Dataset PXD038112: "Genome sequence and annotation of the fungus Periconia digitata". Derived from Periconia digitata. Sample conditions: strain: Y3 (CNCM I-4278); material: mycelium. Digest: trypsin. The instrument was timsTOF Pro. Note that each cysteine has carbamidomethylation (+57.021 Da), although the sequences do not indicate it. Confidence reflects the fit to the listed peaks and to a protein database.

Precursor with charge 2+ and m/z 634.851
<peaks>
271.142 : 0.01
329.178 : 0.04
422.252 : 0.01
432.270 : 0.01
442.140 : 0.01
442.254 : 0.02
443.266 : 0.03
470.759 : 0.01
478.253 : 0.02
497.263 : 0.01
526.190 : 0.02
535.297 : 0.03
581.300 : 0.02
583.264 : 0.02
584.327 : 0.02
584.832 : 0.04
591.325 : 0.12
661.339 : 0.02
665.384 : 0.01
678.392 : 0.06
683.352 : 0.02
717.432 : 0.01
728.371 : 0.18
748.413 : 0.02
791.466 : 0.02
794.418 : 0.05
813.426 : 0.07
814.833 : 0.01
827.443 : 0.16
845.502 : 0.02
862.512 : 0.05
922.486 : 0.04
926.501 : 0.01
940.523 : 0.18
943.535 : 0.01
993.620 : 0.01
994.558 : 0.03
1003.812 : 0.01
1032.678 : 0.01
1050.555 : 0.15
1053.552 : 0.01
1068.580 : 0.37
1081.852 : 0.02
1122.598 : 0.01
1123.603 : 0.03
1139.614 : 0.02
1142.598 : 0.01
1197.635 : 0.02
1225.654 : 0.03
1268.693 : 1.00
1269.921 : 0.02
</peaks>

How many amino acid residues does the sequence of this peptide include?
11 residues long.

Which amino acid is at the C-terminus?
K (lysine).

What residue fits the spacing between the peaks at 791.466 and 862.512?
A difference of 71.046 is observed; it matches alanine (A), residue mass 71.037.

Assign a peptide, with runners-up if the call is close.
TVQLVHLAMEK (confidence 0.99)

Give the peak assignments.
b3 (329.178), y8++ (470.759), y10++ (584.327), y5 (591.325), b6 (678.392), y6 (728.371), b7 (791.466), y7 (827.443), b8-NH3 (845.502), b8 (862.512), y8 (940.523), y9-H2O (1050.555), y9 (1068.580), b10 (1122.598), precursor (1268.693)

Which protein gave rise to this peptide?
Vesicular-fusion protein SEC18 (PDIGIT_LOCUS8589, A0A9W4UG11), residues 225 to 235.

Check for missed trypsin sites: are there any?
Zero.

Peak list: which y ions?
y5, y6, y7, y8, y9 and y10.